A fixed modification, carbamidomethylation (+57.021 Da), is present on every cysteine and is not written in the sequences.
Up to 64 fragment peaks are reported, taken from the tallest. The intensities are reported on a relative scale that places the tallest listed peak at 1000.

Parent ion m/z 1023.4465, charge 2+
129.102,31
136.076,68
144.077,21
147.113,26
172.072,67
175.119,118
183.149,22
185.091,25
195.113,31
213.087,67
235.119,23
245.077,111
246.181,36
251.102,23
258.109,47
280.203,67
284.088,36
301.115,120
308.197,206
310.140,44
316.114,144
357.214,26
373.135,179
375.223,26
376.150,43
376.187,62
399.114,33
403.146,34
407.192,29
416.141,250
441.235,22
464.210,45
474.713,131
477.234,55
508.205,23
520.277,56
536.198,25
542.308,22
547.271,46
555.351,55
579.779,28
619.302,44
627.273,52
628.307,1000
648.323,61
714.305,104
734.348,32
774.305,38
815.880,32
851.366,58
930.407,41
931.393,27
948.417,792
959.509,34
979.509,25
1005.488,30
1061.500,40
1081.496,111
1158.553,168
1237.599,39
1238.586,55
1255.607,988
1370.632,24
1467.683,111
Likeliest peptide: [Carbamyl]-GAEDYPDPPIPHSYSSDR 99%
Monoisotopic mass: 2044.8763 Da
Bond coverage: 14 of 17
From protein: Sorbin and SH3 domain-containing protein 2 (SORBS2, O94875)
Position in protein: 1003-1020
Precursor neutral mass: 2044.878 Da
Marked peaks: 136.08 (imm(Y)) | 144.08 (a2) | 172.07 (b2) | 175.12 (y1) | 185.09 (int PD-CO) | 195.11 (int PP) | 213.09 (int PD) | 235.12 (int PH) | 245.08 (int ED) | 251.10 (int SY) | 301.12 (b3) | 308.20 (int PPI) | 310.14 (int PDP) | 316.11 (int AED) | 376.15 (int DYP) | 407.19 (int PDPP) | 416.14 (b4) | 464.21 (y4) | 520.28 (int PDPPI) | 542.31 (int PPIPH) | 579.78 (y10++) | 619.30 (y11-H2O++) | 627.27 (y5) | 628.31 (y11++) | 714.31 (y6) | 734.35 (y13++) | 815.88 (y14++) | 851.37 (y7) | 930.41 (y8-H2O) | 931.39 (y8-NH3) | 948.42 (y8) | 1061.50 (y9) | 1158.55 (y10) | 1237.60 (y11-H2O) | 1238.59 (y11-NH3) | 1255.61 (y11) | 1370.63 (y12) | 1467.68 (y13)

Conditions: The sample was obtained from Homo sapiens. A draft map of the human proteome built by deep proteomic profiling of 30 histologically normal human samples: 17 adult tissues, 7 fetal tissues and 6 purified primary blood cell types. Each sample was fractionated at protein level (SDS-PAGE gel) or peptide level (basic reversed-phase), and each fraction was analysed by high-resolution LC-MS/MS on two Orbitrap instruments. Sample conditions: clinical group: histologically normal; time: fetal; material: heart; extract: basic reversed-phase peptide fractionation; method: basic reversed-phase fractionation, LTQ Orbitrap Elite; fraction: 08. The peptides come from proteins digested with trypsin. Fragmentation = HCD.